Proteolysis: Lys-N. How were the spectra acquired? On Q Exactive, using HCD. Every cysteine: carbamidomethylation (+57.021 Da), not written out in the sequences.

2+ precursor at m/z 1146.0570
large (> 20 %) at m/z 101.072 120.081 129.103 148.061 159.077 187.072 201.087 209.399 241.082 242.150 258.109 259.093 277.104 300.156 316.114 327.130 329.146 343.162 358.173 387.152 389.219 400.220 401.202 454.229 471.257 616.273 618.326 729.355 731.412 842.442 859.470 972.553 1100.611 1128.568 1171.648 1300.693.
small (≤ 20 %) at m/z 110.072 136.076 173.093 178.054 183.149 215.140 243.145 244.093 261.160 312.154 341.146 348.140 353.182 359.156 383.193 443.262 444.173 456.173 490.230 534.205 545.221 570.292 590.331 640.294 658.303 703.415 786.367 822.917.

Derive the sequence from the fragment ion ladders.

With m/z 1146.0570 and charge 2+, the precursor has a neutral mass of 2290.099 Da.

y-ion ladder, read starting at the C-terminus, from H2O plus a proton (19.018):
y1 148.061: +129.043 = E
y2 277.104: +129.043 = E
y3 348.140: +71.036 = A
y ion 534.205: +186.065 = a gap that fits W, or A + D, or E + G (order open)
Between the last y ion and the whole peptide (MH+): 1756.90 = a gap, left open

Start at 1.007 (a proton) and follow the b series from the N-terminus:
b2 243.145: +242.138 = a gap that fits E + L/I, or K + N (order open)
b3 358.173: +115.028 = D
b4 471.257: +113.084 = L/I
b5 618.326: +147.069 = F
b6 731.412: +113.086 = L/I
b7 859.470: +128.058 = Q
b8 972.553: +113.083 = L/I
b9 1100.611: +128.058 = Q
b10 1171.648: +71.037 = A
b11 1300.693: +129.045 = E

Between the cleavages of b 1300.693 and y 534.205, by the precursor mass: 457.22 = a gap, left open

From these steps alone: [gap 242.138]DLFLQLQAE[gap 457.22][gap 186.065]AEE. Read L as L or I.

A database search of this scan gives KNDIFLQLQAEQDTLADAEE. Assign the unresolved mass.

The gap of 242.138 is KN, calculated 242.138.
The gap of 457.22 is QDTL, calculated 457.217.
The gap of 186.065 is AD, calculated 186.064.
Its calculated mass is 2290.096 Da, and the precursor gives 2290.099.

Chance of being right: 99%
Assignments:
101.072  Imm-Q
120.081  Imm-F
148.061  y1
159.077  AD-CO internal
173.093  AE-CO internal
187.072  AD internal
201.087  AE internal
215.140  TL internal
242.150  LQ internal
243.145  b2
244.093  QD internal
258.109  EQ internal
259.093  y2-H2O
261.160  IF internal
277.104  y2
300.156  LAD internal
316.114  DAE internal
329.146  QAE internal
341.146  b3-NH3
343.162  NDI internal
348.140  y3
358.173  b3
387.152  ADAE internal
389.219  FLQ internal
401.202  DTLA internal
443.262  a4
444.173  AEQD internal
454.229  b4-NH3
471.257  b4
490.230  NDIF internal
534.205  y5
590.331  a5
618.326  b5
703.415  a6
731.412  b6
822.917  b14++
842.442  b7-NH3
859.470  b7
972.553  b8
1100.611  b9
1171.648  b10
1300.693  b11